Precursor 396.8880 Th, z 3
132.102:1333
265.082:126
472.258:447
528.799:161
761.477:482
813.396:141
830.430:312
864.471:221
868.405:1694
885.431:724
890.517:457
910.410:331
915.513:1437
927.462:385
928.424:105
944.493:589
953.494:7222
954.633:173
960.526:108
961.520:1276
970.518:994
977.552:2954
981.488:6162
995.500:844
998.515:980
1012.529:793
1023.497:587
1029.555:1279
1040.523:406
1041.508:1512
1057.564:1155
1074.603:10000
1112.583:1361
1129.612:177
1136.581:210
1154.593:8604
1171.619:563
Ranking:
#1 NPSERRFGIL (0.99)
Modifications: none
Precursor error: +0.9 ppm
Explained intensity: 28%
Backbone bonds with an ion: 5 of 9
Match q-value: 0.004
Species: Homo sapiens
Precursor neutral mass: 1187.642 Da
Residues whose order the peaks leave open: R5-I9
Fragment ions: y1 132.10; y9-H2O²⁺ 528.80; y6 761.48; y7 890.52; y8-NH3 960.53; y8 977.55; b9-NH3 1040.52; y9 1074.60

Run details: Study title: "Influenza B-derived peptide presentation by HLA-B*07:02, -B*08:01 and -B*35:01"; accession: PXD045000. Sample from Homo sapiens. Recorded for this sample: strain: C1R.B*07:02; material: B-lymphoblastoid cells; genotype: transfected with HLA-B*07:02; treatment: uninfected; extract: HLA class I peptides immunopurified with W6/32 antibody; fraction: pool 1. No digest: the peptides were measured without adding a protease. The peptides were measured on Q Exactive.